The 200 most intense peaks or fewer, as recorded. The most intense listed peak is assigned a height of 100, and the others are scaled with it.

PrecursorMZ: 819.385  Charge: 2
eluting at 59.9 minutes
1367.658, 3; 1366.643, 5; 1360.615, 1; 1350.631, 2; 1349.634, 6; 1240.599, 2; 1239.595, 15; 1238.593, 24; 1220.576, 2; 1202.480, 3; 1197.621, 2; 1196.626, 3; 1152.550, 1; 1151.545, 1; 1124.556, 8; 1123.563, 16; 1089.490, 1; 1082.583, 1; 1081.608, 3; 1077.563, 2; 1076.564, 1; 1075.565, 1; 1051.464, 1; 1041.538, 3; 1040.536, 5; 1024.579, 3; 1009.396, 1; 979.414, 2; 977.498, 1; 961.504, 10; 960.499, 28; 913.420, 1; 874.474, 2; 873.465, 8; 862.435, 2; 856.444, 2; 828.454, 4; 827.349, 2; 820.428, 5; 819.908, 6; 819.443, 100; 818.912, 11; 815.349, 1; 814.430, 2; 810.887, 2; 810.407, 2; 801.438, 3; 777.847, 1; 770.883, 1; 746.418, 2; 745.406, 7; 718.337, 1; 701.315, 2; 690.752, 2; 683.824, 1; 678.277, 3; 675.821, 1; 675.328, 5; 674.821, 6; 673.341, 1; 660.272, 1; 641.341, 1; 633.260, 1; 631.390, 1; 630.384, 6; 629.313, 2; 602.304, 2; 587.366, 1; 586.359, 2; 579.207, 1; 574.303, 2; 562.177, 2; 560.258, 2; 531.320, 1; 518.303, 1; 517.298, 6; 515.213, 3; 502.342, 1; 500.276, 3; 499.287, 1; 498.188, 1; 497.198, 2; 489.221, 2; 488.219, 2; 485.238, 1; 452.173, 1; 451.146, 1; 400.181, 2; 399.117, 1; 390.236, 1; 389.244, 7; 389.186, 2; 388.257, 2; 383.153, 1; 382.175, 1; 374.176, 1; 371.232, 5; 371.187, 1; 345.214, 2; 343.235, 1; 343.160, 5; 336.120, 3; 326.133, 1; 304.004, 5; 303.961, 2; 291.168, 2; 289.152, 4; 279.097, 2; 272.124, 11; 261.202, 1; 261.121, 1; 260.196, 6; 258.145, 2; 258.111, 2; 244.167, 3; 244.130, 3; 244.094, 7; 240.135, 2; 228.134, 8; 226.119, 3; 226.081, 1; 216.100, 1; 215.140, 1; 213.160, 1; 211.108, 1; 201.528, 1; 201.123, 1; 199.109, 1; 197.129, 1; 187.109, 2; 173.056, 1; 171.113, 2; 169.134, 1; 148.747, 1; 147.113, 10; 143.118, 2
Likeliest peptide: GDVQDYSQDLQEIK
Certainty: 99%
Chemical formula: C69H108N18O28; Explained intensity: 48%; From protein: Mitochondrial proton/calcium exchanger protein (LETM1, Q0VCA3); Species: Bos taurus
Peak assignments: y8 = 960.499; y10 = 1238.593; y9 = 1123.563; y10 M+1 = 1239.595; b3 = 272.124; y8 M+1 = 961.504; y1 = 147.113; internal VQ = 228.134; y9 M+1 = 1124.556; y7 = 873.465; internal QD = 244.094; y6 = 745.406; y3 = 389.244; y5 = 630.384; y11-18^2+ = 674.821; y2 = 260.196; y4 = 517.298; y11-17 = 1349.634; y3-18 = 371.232; y11 = 1366.643; internal DVQ = 343.160; y11-18^2+ M+1 = 675.328; b5 = 515.213; y4-17 = 500.276; a3 = 244.130; b6 = 678.277; y11 M+1 = 1367.658; b4 = 400.181; y7 M+1 = 874.474; y11-17 M+1 = 1350.631; y10-18 = 1220.576; p-17^2+ = 810.887; y7-17 = 856.444; b5-18 = 497.198; internal DY = 279.097; y10 M+2 = 1240.599; internal QE = 258.111; y11^2+ = 683.824; b6-18 = 660.272; b5-17 = 498.188; y4 M+1 = 518.303; b4-18 = 382.175; y4-18 = 499.287; y5 M+1 = 631.390; y2 M+1 = 261.202; b4-17 = 383.153; b2 = 173.056; internal QDLQ = 485.238

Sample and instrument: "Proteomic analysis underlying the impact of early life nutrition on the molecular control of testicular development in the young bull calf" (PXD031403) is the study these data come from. Origin (species): Bos taurus. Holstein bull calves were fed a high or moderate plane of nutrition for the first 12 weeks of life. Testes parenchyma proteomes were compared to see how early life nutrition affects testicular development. Conditions of this sample: material: testes parenchyma. Proteolysis: trypsin. Acquisition: HCD on Q Exactive.